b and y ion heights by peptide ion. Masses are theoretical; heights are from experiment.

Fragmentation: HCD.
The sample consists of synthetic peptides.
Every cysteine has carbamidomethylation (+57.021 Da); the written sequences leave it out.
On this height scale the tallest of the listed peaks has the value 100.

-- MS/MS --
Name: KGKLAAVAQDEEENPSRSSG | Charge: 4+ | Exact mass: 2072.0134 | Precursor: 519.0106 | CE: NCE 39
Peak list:
- 163.071=1.41 = y2
- 186.124=2.26 = b2
- 250.103=1.21 = y3
- 285.192=1.02 = b6++
- 295.648=32.69 = y6++
- 314.219=4.23 = b3
- 334.726=3.02 = b7++
- 352.670=0.83 = y7++
- 370.245=5.20 = b8++
- 406.204=5.27 = y4
- 427.303=2.61 = b4
- 434.274=3.22 = b9++
- 491.788=20.67 = b10++
- 493.237=27.59 = y5
- 498.340=5.45 = b5
- 556.309=4.00 = b11++
- 569.377=12.59 = b6
- 590.289=100.00 = y6
- 620.830=2.04 = b12++
- 668.445=17.54 = b7
- 704.332=19.03 = y7
- 739.482=11.12 = b8
- 833.375=5.91 = y8
- 867.541=4.03 = b9
- 962.417=1.33 = y9
- 982.568=3.97 = b10
- 1111.611=1.83 = b11
- 1240.653=0.81 = b12

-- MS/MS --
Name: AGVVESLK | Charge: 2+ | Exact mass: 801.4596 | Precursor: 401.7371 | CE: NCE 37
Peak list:
- 129.066=28.08 = b2
- 147.113=79.79 = y1
- 228.134=19.71 = b3
- 260.197=49.37 = y2
- 347.229=85.79 = y3
- 476.271=63.96 = y4
- 575.340=100.00 = y5
- 674.408=9.70 = y6
- 731.430=28.81 = y7

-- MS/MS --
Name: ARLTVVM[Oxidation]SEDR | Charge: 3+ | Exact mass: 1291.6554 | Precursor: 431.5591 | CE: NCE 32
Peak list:
- 175.119=30.40 = y1
- 221.642=1.36 = b4++
- 228.146=4.52 = b2
- 253.614=0.70 = y4++
- 271.176=0.51 = b5++
- 290.146=26.37 = y2
- 320.711=0.72 = b6++
- 327.132=2.42 = y5++
- 341.230=2.32 = b3
- 376.666=1.53 = y6++
- 419.188=12.24 = y3
- 442.277=35.84 = b4
- 506.221=71.88 = y4
- 541.346=100.00 = b5
- 640.414=42.24 = b6
- 653.256=36.13 = y5
- 752.324=4.25 = y6
- 874.482=0.42 = b8

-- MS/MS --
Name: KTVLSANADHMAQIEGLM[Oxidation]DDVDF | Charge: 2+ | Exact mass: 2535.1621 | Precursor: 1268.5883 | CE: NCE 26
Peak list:
- 230.150=3.98 = b2
- 281.113=4.03 = y2
- 329.218=6.57 = b3
- 442.302=13.95 = b4
- 529.334=8.64 = b5
- 600.372=10.73 = b6
- 684.340=5.92 = b13++
- 714.414=6.60 = b7
- 757.271=20.32 = y6
- 785.452=6.76 = b8
- 805.404=8.44 = b15++
- 833.914=12.20 = b16++
- 870.355=5.62 = y7
- 890.457=27.44 = b17++
- 900.479=20.39 = b9
- 927.376=19.41 = y8
- 963.974=32.15 = b18++
- 1021.488=40.43 = b19++
- 1037.537=11.12 = b10
- 1056.419=26.22 = y9
- 1079.001=94.29 = b20++
- 1128.535=99.56 = b21++
- 1168.578=22.84 = b11
- 1169.503=11.21 = y10
- 1186.049=100.00 = b22++
- 1204.541=5.36 = y22++
- 1239.615=24.40 = b12
- 1367.674=10.65 = b13
- 1480.758=14.04 = b14
- 1609.800=4.12 = b15

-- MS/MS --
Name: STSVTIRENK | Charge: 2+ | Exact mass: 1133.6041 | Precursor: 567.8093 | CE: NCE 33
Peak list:
- 147.113=11.23 = y1
- 189.087=28.74 = b2
- 261.156=11.08 = y2
- 276.119=5.60 = b3
- 380.719=6.47 = y6++
- 430.253=11.02 = y7++
- 473.769=33.52 = y8++
- 476.235=1.91 = b5
- 524.293=12.89 = y9++
- 546.299=14.95 = y4
- 659.383=21.08 = y5
- 745.420=3.40 = b7
- 760.431=100.00 = y6
- 859.500=33.01 = y7
- 874.463=8.04 = b8
- 946.532=76.22 = y8
- 988.506=7.87 = b9
- 1047.579=2.15 = y9

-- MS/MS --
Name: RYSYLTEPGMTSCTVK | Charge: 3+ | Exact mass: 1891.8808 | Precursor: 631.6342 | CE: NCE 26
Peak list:
- 147.113=5.51 = y1
- 246.181=1.22 = y2
- 342.179=1.01 = b5++
- 392.703=3.10 = b6++
- 457.224=1.52 = b7++
- 490.731=100.00 = y9++
- 507.260=1.62 = y4
- 534.261=1.84 = b9++
- 570.267=12.21 = b4
- 594.292=8.06 = y5
- 683.351=18.35 = b5
- 695.339=22.18 = y6
- 784.399=17.26 = b6
- 826.380=9.93 = y7
- 883.401=18.04 = y8
- 913.441=57.52 = b7
- 980.454=47.53 = y9
- 1067.516=6.13 = b9
- 1109.497=1.38 = y10

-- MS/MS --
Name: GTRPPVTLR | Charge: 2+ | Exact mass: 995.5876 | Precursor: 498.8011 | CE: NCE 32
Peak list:
- 159.076=13.39 = b2
- 175.119=76.90 = y1
- 255.145=4.03 = b5++
- 288.203=4.24 = y2
- 293.190=2.80 = y5++
- 315.178=42.19 = b3
- 341.716=32.03 = y6++
- 355.203=3.84 = b7++
- 419.767=2.87 = y7++
- 585.372=18.62 = y5
- 608.352=9.55 = b6
- 682.425=100.00 = y6
- 709.399=12.60 = b7
- 822.483=13.67 = b8

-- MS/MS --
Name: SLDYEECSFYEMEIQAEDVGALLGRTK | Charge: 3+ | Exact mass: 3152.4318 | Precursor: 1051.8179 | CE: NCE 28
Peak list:
- 201.123=40.50 = b2
- 316.150=100.00 = b3
- 461.283=18.57 = y4
- 479.214=12.61 = b4
- 574.367=12.87 = y5
- 579.828=8.37 = y11++
- 608.256=14.43 = b5
- 615.346=7.02 = y12++
- 679.375=10.47 = y13++
- 687.451=9.92 = y6
- 735.917=6.60 = y14++
- 737.299=10.13 = b6
- 800.439=10.71 = y15++
- 815.510=17.57 = y8
- 865.959=15.60 = y16++
- 914.578=21.19 = y9
- 930.480=28.37 = y17++
- 1012.012=53.27 = y18++
- 1085.546=35.57 = y19++
- 1129.062=65.62 = y20++
- 1158.648=7.35 = y11
- 1209.077=74.27 = y21++
- 1229.685=24.40 = y12
- 1273.599=77.00 = y22++
- 1338.120=65.67 = y23++
- 1357.743=15.69 = y13
- 1470.828=7.06 = y14
- 1477.165=42.29 = y25++

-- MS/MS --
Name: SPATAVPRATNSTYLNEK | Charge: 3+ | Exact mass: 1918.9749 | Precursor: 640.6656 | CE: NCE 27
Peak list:
- 147.113=15.97 = y1
- 185.092=39.36 = b2
- 256.129=23.28 = b3
- 276.155=5.08 = y2
- 357.177=10.05 = b4
- 390.198=4.45 = y3
- 426.240=7.73 = b9++
- 428.214=7.27 = b5
- 527.282=5.52 = b6
- 697.357=60.84 = y12++
- 746.891=46.53 = y13++
- 767.393=5.60 = y6
- 782.410=98.29 = y14++
- 832.934=100.00 = y15++
- 854.425=11.11 = y7
- 868.452=98.78 = y16++

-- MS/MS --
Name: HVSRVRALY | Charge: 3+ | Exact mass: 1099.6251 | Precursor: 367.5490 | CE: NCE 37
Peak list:
- 182.081=36.69 = y1
- 237.135=32.52 = b2
- 240.638=9.98 = b4++
- 290.172=2.20 = b5++
- 295.165=3.84 = y2
- 324.167=1.50 = b3
- 368.222=10.37 = b6++
- 389.240=2.69 = y6++
- 403.741=3.23 = b7++
- 432.756=25.37 = y7++
- 460.283=1.42 = b8++
- 480.268=2.02 = b4
- 482.290=100.00 = y8++
- 522.303=6.09 = y4
- 621.372=15.75 = y5
- 735.437=0.87 = b6

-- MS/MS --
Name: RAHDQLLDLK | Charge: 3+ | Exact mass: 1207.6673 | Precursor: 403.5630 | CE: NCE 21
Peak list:
- 147.113=6.71 = y1
- 183.106=3.02 = b3++
- 228.146=0.79 = b2
- 240.619=6.09 = b4++
- 244.658=0.13 = y4++
- 260.197=50.59 = y2
- 301.200=0.13 = y5++
- 304.649=18.13 = b5++
- 361.191=18.25 = b6++
- 365.204=5.73 = b3
- 375.224=1.67 = y3
- 417.733=5.03 = b7++
- 422.742=0.89 = y7++
- 475.246=100.00 = b8++
- 480.231=6.46 = b4
- 488.308=6.34 = y4
- 491.272=0.35 = y8++
- 531.788=1.16 = b9++
- 601.392=6.27 = y5
- 608.290=6.15 = b5
- 721.374=2.57 = b6
- 729.451=1.98 = y6
- 834.458=0.17 = b7
- 844.477=0.95 = y7
- 949.485=1.59 = b8